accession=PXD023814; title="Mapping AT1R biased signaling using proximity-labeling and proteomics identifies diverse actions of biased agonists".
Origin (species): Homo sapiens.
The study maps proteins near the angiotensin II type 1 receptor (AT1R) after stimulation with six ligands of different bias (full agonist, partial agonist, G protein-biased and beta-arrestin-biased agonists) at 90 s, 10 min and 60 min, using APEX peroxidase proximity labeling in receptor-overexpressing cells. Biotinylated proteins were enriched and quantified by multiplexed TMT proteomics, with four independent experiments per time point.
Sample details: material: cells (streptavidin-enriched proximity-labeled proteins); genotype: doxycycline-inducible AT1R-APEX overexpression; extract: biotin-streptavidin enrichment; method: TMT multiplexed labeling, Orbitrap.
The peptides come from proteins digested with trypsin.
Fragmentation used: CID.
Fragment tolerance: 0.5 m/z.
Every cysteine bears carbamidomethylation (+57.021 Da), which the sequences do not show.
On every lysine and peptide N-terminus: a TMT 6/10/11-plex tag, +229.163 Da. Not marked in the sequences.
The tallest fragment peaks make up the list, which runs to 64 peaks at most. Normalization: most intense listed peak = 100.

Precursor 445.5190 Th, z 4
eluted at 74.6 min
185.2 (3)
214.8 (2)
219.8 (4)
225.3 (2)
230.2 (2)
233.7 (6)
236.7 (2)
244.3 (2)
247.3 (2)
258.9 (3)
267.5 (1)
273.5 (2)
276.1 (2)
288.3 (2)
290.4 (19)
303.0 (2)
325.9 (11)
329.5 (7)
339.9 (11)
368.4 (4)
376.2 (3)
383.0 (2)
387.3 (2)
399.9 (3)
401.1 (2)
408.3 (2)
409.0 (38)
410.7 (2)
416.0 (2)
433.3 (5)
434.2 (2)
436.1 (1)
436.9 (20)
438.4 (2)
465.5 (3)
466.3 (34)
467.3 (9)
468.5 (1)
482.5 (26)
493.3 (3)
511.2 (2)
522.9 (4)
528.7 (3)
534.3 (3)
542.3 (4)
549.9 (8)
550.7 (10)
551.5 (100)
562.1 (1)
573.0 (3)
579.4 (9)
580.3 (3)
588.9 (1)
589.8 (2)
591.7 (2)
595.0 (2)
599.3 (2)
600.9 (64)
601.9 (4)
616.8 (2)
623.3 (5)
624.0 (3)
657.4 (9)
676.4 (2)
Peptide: VHLVGIDIFTGK, carrying a sodium ion in place of a proton (+21.982 Da) at an undetermined site
Probability correct: 90%
Neutral mass: 1778.047 Da
What each peak is: [(376.2, "y1+"), (433.3, "y2+"), (534.3, "y3+"), (522.9, "y7++"), (551.5, "y8++"), (600.9, "y9++"), (657.4, "y10++"), (579.4, "b3+"), (290.4, "b3++"), (339.9, "b4++"), (493.3, "b7++"), (549.9, "b8++"), (466.3, "b2+ or y6++"), (580.3, "b3+ iso1")]